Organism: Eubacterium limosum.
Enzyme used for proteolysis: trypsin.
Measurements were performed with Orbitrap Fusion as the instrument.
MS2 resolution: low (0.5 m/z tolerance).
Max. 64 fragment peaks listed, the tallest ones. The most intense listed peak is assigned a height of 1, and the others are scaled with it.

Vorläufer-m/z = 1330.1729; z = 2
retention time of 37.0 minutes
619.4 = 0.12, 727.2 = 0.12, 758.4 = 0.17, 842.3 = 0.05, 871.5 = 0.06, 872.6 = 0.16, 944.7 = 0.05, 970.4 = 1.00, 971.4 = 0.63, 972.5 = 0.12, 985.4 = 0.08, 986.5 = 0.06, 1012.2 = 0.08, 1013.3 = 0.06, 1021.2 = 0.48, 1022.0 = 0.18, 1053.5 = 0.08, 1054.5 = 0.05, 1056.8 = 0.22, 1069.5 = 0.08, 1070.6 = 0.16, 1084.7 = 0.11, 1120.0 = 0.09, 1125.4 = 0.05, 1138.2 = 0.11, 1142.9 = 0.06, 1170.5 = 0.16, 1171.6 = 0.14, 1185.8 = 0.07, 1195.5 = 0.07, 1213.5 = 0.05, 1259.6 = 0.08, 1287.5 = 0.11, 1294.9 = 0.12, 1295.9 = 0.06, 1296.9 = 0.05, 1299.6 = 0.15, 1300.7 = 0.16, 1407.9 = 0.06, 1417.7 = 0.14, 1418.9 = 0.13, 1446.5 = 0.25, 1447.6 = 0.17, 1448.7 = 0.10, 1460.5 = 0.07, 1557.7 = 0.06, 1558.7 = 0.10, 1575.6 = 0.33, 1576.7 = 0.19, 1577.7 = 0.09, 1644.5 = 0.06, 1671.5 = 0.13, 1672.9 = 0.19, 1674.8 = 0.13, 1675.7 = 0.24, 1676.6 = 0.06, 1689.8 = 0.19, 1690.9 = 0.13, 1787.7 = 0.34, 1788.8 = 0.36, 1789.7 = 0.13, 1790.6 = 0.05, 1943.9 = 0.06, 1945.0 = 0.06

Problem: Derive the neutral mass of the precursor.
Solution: M = (m/z − 1.00728) × 2 = 2658.331 Da.

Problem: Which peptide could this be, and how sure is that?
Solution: {"AAELYAPGVLVEFETVPDFTEHPK": "99%"}

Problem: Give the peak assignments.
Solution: b6 (619.4), y6 (758.4), b9 (872.6), y8 (970.4), y8 13C (971.4), b10 (985.4), y18^2+ (1021.2), y19^2+ or a11 (1056.8), y9 (1069.5), b11 (1084.7), y20^2+ (1138.2), y10 (1170.5), y10 13C (1171.6), b12-18 (1195.5), b12 (1213.5), y23^2+ (1294.9), y11 (1299.6), y12 (1446.5), y12 13C (1447.6), y13-18 (1557.7), y13-17 (1558.7), y13 (1575.6), y13 13C (1576.7), y14 (1674.8), b16 (1689.8), b16 13C (1690.9), y15 (1787.7), y15 13C (1788.8), y17 (1943.9), y17 13C (1945.0)